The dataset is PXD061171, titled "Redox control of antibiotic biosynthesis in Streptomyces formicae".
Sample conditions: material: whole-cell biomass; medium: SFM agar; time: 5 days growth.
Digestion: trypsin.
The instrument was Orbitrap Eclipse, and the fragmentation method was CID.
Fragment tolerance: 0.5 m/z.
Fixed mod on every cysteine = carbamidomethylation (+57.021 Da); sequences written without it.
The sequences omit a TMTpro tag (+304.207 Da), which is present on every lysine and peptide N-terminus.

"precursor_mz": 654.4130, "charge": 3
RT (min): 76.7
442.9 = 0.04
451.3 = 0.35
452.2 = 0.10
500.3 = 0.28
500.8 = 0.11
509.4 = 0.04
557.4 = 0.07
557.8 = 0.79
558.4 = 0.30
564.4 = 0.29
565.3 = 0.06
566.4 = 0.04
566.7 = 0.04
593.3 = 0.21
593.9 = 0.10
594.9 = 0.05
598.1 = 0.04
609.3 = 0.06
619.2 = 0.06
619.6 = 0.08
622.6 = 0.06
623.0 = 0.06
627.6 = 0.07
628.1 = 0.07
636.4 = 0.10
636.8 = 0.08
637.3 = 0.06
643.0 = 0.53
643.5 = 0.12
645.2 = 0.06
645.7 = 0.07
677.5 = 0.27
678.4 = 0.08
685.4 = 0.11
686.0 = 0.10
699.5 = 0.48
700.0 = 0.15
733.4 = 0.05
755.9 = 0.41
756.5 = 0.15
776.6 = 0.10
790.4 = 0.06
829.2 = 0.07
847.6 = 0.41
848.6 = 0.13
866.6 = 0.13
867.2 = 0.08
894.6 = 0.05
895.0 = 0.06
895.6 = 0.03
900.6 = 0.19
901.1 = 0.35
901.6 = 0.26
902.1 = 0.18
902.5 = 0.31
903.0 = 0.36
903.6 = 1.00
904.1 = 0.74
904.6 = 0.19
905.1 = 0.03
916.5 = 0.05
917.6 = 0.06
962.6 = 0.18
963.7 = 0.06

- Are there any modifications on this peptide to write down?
  No reportable modification.

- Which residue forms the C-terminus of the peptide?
  K, lysine.

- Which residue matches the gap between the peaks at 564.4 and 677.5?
  The spacing comes out at 113.1. That corresponds to leucine or isoleucine (L/I), residue mass 113.1.

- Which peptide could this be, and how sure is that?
  FKDDAVLLK (99%)

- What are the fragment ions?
  557.8 -> b4(2+), 643.0 -> b6(2+), 699.5 -> b7(2+), 847.6 -> y5, 755.9 -> b8(2+) or y8(2+), 451.3 -> y1, 564.4 -> y2, 500.3 -> b3(2+), 677.5 -> y3, 593.3 -> b5(2+), 962.6 -> y6, 866.6 -> b2-H2O, 848.6 -> y5+i, 776.6 -> y4, 678.4 -> y3+i, 565.3 -> y2+i, 963.7 -> y6+i